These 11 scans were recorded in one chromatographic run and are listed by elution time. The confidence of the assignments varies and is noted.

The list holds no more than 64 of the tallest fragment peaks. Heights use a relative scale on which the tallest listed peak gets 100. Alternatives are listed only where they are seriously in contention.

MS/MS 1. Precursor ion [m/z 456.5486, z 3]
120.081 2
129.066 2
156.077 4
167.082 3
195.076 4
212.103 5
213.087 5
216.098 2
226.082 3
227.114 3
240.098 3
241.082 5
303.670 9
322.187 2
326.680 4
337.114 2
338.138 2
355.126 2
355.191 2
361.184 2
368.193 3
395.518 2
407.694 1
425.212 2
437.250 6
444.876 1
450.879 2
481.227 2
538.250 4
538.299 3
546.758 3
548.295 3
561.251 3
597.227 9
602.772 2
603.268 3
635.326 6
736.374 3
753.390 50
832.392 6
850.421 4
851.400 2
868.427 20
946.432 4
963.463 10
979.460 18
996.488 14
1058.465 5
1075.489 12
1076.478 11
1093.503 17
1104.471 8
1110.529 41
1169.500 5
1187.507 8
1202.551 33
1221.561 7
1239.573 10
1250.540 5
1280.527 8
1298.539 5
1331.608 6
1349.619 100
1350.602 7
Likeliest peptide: QENQDTSSRRF
Conf.: confident
Elemental formula: C54H86N20O22
Ions assigned: 120.081 -> imm. F; 240.098 -> b2-H2O; 241.082 -> b2-NH3; 322.187 -> y2; 326.680 -> y5^2; 355.126 -> b3-NH3; 546.758 -> y9-H2O^2; 548.295 -> y4-NH3; 597.227 -> b5-H2O; 635.326 -> y5-NH3; 736.374 -> y6-NH3; 850.421 -> y7-H2O; 851.400 -> y7-NH3; 868.427 -> y7; 979.460 -> y8-NH3; 996.488 -> y8; 1093.503 -> y9-NH3; 1110.529 -> y9; 1202.551 -> b10; 1221.561 -> y10-H2O; 1239.573 -> y10

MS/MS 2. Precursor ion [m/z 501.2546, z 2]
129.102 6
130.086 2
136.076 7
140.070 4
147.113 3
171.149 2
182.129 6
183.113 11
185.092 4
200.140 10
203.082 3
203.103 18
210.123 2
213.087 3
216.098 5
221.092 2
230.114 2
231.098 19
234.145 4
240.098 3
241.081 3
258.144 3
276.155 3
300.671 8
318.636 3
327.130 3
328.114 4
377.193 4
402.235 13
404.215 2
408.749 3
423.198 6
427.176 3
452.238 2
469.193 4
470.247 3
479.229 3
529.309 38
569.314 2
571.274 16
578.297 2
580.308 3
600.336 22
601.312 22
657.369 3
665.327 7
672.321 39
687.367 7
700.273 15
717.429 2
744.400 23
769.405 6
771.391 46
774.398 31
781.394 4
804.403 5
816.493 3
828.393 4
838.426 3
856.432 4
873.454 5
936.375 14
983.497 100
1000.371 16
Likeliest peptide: QESPRQEK
Conf.: probable
Not ruled out: QESQPRSGL (unlikely)
Different peptides fit this precursor.
Elemental formula: C40H68N14O16
Ions assigned (best match): 129.102 -> y1-H2O; 130.086 -> y1-NH3; 147.113 -> y1; 230.114 -> a2; 240.098 -> b2-H2O; 241.081 -> b2-NH3; 258.144 -> y2-H2O; 276.155 -> y2; 327.130 -> b3-H2O; 328.114 -> b3-NH3; 404.215 -> y3; 657.369 -> y5; 744.400 -> y6
Probably co-isolated: VVMRDPASK (2+, m/z 501.77): 234.145 -> y2; 402.235 -> y4; 601.312 -> b5; 769.405 -> b7; 804.403 -> y7; 856.432 -> b8

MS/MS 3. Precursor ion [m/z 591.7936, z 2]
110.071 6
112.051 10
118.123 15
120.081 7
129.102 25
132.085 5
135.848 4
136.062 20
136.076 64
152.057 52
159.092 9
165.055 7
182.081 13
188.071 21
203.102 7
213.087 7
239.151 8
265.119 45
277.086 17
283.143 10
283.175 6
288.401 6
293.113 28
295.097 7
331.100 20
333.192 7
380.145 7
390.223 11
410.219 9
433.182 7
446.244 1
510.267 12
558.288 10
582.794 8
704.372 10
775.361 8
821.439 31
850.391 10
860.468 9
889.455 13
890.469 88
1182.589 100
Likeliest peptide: YESVDKQKW
Conf.: confident
Elemental formula: C54H79N13O17
Ions assigned: 136.076 -> imm. Y; 159.092 -> imm. W; 265.119 -> a2; 293.113 -> b2; 333.192 -> y2; 380.145 -> b3; 704.372 -> y5; 850.391 -> b7; 890.469 -> y7

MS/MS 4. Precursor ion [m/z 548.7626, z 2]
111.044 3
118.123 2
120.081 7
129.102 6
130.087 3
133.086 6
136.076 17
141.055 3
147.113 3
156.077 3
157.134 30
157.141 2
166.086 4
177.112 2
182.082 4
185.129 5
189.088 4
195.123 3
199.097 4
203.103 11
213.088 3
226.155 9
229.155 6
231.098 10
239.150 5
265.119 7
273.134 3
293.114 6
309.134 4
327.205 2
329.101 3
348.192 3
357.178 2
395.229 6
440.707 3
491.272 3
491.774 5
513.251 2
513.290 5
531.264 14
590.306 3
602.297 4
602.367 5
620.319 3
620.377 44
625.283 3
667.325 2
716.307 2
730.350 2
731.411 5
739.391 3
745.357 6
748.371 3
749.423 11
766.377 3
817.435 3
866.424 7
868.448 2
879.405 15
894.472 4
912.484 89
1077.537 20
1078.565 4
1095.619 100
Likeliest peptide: TELQDKSEF
Conf.: likely
Ions assigned: 120.081 -> imm. F; 166.086 -> y1; 203.103 -> a2; 213.088 -> b2-H2O; 231.098 -> b2; 625.283 -> y5; 866.424 -> y7
Probably co-isolated: AIYEPKTFK (2+, m/z 548.81): 147.113 -> y1; 185.129 -> b2; 348.192 -> b3; 395.229 -> y3; 620.377 -> y5; 749.423 -> y6; 912.484 -> y7

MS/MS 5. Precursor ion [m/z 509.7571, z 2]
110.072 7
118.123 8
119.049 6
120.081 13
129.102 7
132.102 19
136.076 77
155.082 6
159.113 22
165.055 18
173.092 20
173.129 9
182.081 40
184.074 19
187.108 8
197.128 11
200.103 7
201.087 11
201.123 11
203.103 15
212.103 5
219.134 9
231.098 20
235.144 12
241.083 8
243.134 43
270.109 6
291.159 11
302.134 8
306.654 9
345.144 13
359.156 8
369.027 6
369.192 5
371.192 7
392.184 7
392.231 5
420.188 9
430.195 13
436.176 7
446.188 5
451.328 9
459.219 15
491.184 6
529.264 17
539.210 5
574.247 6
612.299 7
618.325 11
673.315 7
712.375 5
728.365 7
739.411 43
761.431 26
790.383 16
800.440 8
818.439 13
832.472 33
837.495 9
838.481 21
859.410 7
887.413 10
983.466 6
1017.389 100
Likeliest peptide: TEAQVTQEL
Conf.: confident
Elemental formula: C42H71N11O18
Ions assigned: 132.102 -> y1; 203.103 -> a2; 231.098 -> b2; 243.134 -> y2-H2O; 302.134 -> b3; 371.192 -> y3-H2O; 430.195 -> b4; 529.264 -> b5; 612.299 -> b6-H2O; 887.413 -> b8

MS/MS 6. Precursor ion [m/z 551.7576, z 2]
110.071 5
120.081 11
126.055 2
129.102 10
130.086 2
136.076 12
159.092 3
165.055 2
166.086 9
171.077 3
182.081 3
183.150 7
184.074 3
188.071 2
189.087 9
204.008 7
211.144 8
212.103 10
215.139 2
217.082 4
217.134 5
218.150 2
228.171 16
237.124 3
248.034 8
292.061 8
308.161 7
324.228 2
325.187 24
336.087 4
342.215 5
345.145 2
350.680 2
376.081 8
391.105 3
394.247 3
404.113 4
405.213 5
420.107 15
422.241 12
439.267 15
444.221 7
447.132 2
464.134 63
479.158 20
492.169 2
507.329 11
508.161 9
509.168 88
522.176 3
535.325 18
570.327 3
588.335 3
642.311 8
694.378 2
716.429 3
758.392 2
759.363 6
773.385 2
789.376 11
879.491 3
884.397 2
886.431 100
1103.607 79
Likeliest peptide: SEPFSRHGW
Conf.: probable
Elemental formula: C50H67N15O14
Ions assigned: 110.071 -> imm. H; 120.081 -> imm. F; 159.092 -> imm. W; 189.087 -> a2; 217.082 -> b2; 642.311 -> y5; 789.376 -> y6; 886.431 -> y7

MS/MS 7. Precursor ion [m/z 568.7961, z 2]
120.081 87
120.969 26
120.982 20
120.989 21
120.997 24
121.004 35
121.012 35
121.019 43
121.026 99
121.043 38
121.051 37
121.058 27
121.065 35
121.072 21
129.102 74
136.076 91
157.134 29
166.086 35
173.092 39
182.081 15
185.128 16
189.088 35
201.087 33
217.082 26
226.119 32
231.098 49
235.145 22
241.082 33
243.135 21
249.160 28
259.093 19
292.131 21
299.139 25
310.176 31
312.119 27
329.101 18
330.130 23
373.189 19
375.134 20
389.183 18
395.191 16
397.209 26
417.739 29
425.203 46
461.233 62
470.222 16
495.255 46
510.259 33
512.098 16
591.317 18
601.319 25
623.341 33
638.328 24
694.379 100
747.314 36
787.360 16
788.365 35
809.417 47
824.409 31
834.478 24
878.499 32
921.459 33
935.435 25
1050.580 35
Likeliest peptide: EEAIALAEKY
Conf.: confident
Elemental formula: C51H81N11O18
Ions assigned: 136.076 -> imm. Y; 182.081 -> y1; 231.098 -> a2; 241.082 -> b2-H2O; 259.093 -> b2; 310.176 -> y2; 312.119 -> b3-H2O; 330.130 -> b3; 425.203 -> b4-H2O; 510.259 -> y4; 623.341 -> y5; 694.379 -> y6; 878.499 -> y8

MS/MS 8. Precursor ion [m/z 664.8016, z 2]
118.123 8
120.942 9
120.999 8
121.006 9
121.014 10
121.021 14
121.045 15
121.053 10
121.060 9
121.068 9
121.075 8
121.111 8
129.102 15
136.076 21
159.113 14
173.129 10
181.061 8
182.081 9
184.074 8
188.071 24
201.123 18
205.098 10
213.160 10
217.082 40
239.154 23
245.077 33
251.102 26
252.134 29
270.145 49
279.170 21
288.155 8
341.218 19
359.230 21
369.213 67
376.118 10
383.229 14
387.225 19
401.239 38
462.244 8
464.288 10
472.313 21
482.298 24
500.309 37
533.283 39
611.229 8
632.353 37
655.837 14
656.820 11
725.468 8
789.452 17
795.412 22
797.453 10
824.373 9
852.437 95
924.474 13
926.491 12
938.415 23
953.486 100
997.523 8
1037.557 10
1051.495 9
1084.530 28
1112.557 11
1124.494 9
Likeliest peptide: DEMTGYVATRW
Conf.: confident
Elemental formula: C58H85N15O19S
Ions assigned: 136.076 -> imm. Y; 205.098 -> y1; 217.082 -> a2; 245.077 -> b2; 376.118 -> b3; 462.244 -> y3; 533.283 -> y4; 632.353 -> y5; 795.412 -> y6; 852.437 -> y7; 953.486 -> y8; 1084.530 -> y9; 1124.494 -> b10

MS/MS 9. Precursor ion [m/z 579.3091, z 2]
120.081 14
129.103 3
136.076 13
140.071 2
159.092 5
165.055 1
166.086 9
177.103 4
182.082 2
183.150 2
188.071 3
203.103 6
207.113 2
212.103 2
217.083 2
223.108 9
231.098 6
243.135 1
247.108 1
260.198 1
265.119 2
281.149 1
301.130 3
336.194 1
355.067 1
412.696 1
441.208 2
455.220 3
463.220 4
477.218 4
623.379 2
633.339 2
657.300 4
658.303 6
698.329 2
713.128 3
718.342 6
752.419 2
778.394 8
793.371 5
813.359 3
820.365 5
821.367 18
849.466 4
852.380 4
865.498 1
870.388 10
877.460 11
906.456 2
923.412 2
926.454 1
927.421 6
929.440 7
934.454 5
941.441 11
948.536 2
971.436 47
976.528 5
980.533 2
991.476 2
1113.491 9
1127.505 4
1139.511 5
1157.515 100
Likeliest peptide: EYLEYSLKL
Conf.: likely
Ions assigned: 136.076 -> imm. Y; 260.198 -> y2; 265.119 -> a2; 623.379 -> y5; 752.419 -> y6; 865.498 -> y7

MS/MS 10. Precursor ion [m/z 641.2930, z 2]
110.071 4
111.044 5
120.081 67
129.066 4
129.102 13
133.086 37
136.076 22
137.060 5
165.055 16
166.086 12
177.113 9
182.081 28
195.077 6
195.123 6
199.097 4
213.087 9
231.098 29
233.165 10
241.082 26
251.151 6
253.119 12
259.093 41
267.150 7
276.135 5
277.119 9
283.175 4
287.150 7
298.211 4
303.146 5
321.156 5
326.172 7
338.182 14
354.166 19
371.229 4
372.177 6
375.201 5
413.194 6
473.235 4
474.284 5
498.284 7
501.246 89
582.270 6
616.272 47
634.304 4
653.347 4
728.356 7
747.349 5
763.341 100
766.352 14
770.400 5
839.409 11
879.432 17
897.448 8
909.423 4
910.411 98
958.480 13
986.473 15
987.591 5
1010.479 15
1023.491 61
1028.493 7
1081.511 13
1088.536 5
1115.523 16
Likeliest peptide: EELFFDYRY
Conf.: confident
Elemental formula: C62H80N12O18
Ions assigned: 120.081 -> imm. F; 136.076 -> imm. Y; 182.081 -> y1; 231.098 -> a2; 241.082 -> b2-H2O; 259.093 -> b2; 321.156 -> y2-NH3; 338.182 -> y2; 354.166 -> b3-H2O; 372.177 -> b3; 501.246 -> y3; 582.270 -> FDYR internal; 616.272 -> y4; 763.341 -> y5; 910.411 -> y6; 1023.491 -> y7

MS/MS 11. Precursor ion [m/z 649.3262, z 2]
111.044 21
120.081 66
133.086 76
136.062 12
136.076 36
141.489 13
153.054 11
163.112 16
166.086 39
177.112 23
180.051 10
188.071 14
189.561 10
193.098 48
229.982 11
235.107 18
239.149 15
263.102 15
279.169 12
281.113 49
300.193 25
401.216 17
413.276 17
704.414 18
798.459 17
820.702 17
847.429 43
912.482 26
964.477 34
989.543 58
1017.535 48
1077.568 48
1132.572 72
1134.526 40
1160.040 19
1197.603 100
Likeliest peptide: GYLERIDGLDF
Conf.: confident
Elemental formula: C59H88N14O19
Ions assigned: 120.081 -> imm. F; 136.076 -> imm. Y; 166.086 -> y1; 193.098 -> a2; 263.102 -> y2-H2O; 281.113 -> y2; 847.429 -> b7; 964.477 -> y8; 989.543 -> a9; 1017.535 -> b9; 1077.568 -> y9; 1132.572 -> b10

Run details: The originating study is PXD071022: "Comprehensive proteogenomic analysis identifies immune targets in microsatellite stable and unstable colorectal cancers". The origin of the sample is Homo sapiens. Sample details: material: primary tumor tissue (sigmoid colon); clinical group: colon adenocarcinoma; extract: HLA class I peptides (W6/32 immunoprecipitation). Undigested sample; no protease applied. The instrument in this experiment was Orbitrap Ascend.